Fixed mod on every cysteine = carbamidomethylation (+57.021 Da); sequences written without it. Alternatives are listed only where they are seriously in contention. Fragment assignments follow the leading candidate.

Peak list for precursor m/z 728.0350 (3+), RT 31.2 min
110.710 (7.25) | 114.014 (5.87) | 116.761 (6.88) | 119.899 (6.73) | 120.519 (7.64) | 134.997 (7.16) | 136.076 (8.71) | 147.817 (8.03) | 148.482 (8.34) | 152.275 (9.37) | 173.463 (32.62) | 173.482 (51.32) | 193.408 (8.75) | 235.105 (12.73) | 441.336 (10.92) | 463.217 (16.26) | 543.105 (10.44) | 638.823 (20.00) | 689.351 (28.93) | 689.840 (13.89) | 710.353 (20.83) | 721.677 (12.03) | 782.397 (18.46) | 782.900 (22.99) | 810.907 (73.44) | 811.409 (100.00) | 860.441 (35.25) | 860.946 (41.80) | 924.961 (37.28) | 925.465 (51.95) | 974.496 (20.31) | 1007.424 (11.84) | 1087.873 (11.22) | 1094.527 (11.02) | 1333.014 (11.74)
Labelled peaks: 811.409 (y15++ 13C), 810.907 (y15++), 925.465 (y17++ 13C), 860.946 (y16++ 13C), 924.961 (y17++), 860.441 (y16++), 689.351 (y12++), 782.900 (y14++ 13C), 974.496 (y18++), 638.823 (y11++), 782.397 (y14++), 463.217 (b4), 235.105 (b2), 136.076 (immonium Y)
Sequence: AYVEVGSVTPEPQPGNERPR, probability 0.90
Intensity explained: 64% | Cleavages seen: 7 of 19 | From protein: Dihydroorotate dehydrogenase (quinone), mitochondrial (ura3, B6JXQ5) | Residues: 138-157 | Termini: one end was not made by the enzyme | Order not shown by the fragments: A1-Y2, S7-V8, P10-R20

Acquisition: The material is from Schizosaccharomyces japonicus. Cells lysed in RIPA buffer; biotinylated proteins captured on streptavidin beads, trypsin-digested, desalted on SOLAµ plates; label-free nanoLC-MS/MS (Easy-nLC 1200, 60-min C18 gradient) on Orbitrap Fusion; MaxQuant search. The sample: material: vegetative cells; genotype: parental strain (untagged); treatment: no bait (parental control); extract: streptavidin enrichment of biotinylated proteins. Proteolysis: trypsin. Run on Orbitrap Fusion, fragmented with HCD.